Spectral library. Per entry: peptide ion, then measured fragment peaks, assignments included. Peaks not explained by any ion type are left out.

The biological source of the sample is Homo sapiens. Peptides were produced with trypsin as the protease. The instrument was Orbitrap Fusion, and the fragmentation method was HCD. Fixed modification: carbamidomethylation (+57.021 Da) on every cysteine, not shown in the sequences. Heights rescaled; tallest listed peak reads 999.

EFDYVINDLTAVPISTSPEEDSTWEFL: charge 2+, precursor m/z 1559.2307
594.29  20 <y4+>
654.28  43 <b5+>
767.36  45 <b6+>
881.40  17 <b7+>
996.44  36 <b8+>
1081.52  16 <a9+>
1091.51  19 <b9-H2O+>
1109.51  119 <b9+>
1192.55  18 <b10-H2O+>
1210.56  83 <b10+>
1252.53  77 <y10+>
1263.59  215 <b11-H2O+>
1281.60  236 <b11+>
1339.57  75 <y11+>
1352.67  34 <a12+>
1362.66  182 <b12-H2O+>
1363.65  202 <b12-NH3+>
1380.67  999 <b12+>
1440.63  15 <y12+>
1527.65  71 <y13+>
1590.79  24 <b14+>
1737.79  580 <y15+>
1836.86  40 <y16+>
1837.85  52 <y16+ iso1>
ID confidence: 99%

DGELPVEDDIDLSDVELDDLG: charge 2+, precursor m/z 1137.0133
189.12  163 <y2+>
229.12  162 <int. VE>
243.13  84 <int. EL>
302.10  700 <b3+>
304.15  104 <y3+>
344.14  584 <int. VED>
387.19  84 <a4+>
415.18  871 <b4+>
419.18  256 <y4+>
431.18  120 <int. DLSD>
457.23  263 <int. DIDL>
473.19  543 <int. EDDI>
532.26  490 <y5+>
611.30  333 <b6+>
643.30  89 <y6-H2O+>
661.30  850 <y6+>
740.35  302 <b7+>
760.37  161 <y7+>
855.37  161 <b8+>
875.40  205 <y8+>
962.43  555 <y9+>
970.40  180 <b9+>
1065.47  110 <b10-H2O+>
1075.51  221 <y10+>
1083.49  999 <b10+>
1190.54  237 <y11+>
1198.51  388 <b11+>
1293.58  118 <b12-H2O+>
1311.59  925 <b12+>
1398.63  327 <b13+>
1513.65  183 <b14+>
1594.72  88 <b15-H2O+>
1612.72  465 <b15+>
1741.76  146 <b16+>
1858.84  95 <y17+>
ID confidence: 99%

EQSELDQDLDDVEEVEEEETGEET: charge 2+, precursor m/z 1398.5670
231.10  161 <y2-H2O+>
249.11  84 <y2+>
316.11  54 <int. GEE>
378.15  75 <y3+>
417.16  231 <y4-H2O+>
435.17  153 <y4+>
456.17  49 <b4-H2O+>
474.18  75 <b4+>
536.22  451 <y5+>
569.26  57 <b5-H2O+>
587.27  174 <b5+>
665.26  369 <y6+>
702.30  85 <b6+>
794.31  353 <y7+>
812.34  52 <b7-H2O+>
830.35  213 <b7+>
905.34  63 <y8-H2O+>
923.35  437 <y8+>
927.37  40 <b8-H2O+>
945.38  166 <b8+>
1034.38  123 <y9-H2O+>
1040.46  50 <b9-H2O+>
1052.39  999 <y9+>
1058.47  291 <b9+>
1133.45  43 <y10-H2O+>
1151.46  353 <y10+>
1173.49  244 <b10+>
1280.50  306 <y11+>
1288.52  175 <b11+>
1369.58  71 <b12-H2O+>
1387.59  403 <b12+>
1389.57  252 <p-H2O++>
1409.54  313 <y12+>
1508.60  57 <y13+>
1516.63  227 <b13+>
1645.67  123 <b14+>
1744.74  171 <b15+>
1873.78  51 <b16+>
ID confidence: 99%

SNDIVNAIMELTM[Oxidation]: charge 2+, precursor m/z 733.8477
102.05  58 <immonium E>
166.05  771 <y1+>
186.09  49 <int. NA>
197.13  41 <int. LT-H2O>
201.12  129 <int. DI-CO>
202.08  231 <b2+>
203.10  101 <y2-CH4SO+>
214.12  50 <int. VN>
215.14  87 <int. LT>
229.12  45 <int. DI>
230.08  65 <int. ND>
233.10  41 <int. ME-CO>
243.13  44 <int. EL>
249.09  126 <y2-H2O+>
261.09  209 <int. ME>
267.10  902 <y2+>
285.16  133 <int. VNA>
299.10  54 <b3-H2O+>
299.17  162 <int. NAI>
300.08  154 <b3-NH3+>
317.11  999 <b3+>
343.16  48 <int. NDI>
362.17  139 <y3-H2O+>
374.17  179 <int. IME>
380.19  142 <y3+>
398.24  83 <int. IVNA>
402.20  165 <a4+>
413.17  40 <b4-NH3+>
430.19  152 <b4+>
445.21  47 <int. AIME>
475.22  59 <int. MELT>
491.22  63 <y4-H2O+>
512.24  40 <b5-NH3+>
622.26  60 <y5-H2O+>
626.28  59 <b6-NH3+>
697.32  96 <b7-NH3+>
714.34  129 <b7+>
ID confidence: 98%